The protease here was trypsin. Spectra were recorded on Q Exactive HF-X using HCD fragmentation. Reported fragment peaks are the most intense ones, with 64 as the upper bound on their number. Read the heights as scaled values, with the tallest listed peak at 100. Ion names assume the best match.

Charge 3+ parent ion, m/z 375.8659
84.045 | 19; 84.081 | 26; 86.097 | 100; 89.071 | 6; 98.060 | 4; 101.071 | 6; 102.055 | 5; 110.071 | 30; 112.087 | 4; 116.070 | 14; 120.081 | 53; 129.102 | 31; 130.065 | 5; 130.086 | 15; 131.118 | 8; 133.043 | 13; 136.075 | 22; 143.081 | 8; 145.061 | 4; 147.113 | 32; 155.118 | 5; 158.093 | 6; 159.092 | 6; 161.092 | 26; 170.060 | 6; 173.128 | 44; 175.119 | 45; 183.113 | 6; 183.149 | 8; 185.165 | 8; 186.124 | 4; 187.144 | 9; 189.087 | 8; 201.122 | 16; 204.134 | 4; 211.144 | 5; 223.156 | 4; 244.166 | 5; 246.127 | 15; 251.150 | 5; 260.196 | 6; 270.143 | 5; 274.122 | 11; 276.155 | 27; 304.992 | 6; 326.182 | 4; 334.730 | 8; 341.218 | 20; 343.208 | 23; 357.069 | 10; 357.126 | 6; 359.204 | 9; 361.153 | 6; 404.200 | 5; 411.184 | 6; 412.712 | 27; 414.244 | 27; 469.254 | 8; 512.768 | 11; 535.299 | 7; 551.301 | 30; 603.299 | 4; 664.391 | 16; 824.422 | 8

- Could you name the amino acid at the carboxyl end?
  R = arginine.

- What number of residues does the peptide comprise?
  10 amino acid residues.

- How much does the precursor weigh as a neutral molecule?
  M = (m/z − 1.00728) × 3 = 1124.576 Da.

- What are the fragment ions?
    86.097 immonium L/I
  110.071 immonium H
  112.087 immonium R-NH3
  133.043 immonium C(cam)
  158.093 y1-NH3
  161.092 a2
  173.128 internal SI-CO
  175.119 y1
  183.113 internal SI-H2O
  189.087 b2
  201.122 internal SI
  223.156 internal LH-CO
  246.127 internal IC(cam)-CO
  251.150 internal LH
  274.122 internal IC(cam)
  276.155 y5^2
  326.182 y3-NH3
  343.208 y3
  361.153 internal SIC(cam)
  404.200 y7-NH3^2
  412.712 y7^2
  414.244 y4
  469.254 y8^2
  512.768 y9^2
  551.301 y5
  664.391 y6
  824.422 y7

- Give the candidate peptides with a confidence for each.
  - TSIC(cam)LHAPAR | 99%

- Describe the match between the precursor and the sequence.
  The m/z should be 375.8660 in theory, so the error is -0.2 ppm.

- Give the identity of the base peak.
  Identity of m/z 86.097: immonium L/I - the immonium ion of leucine or isoleucine.

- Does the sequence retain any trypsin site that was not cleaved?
  None present.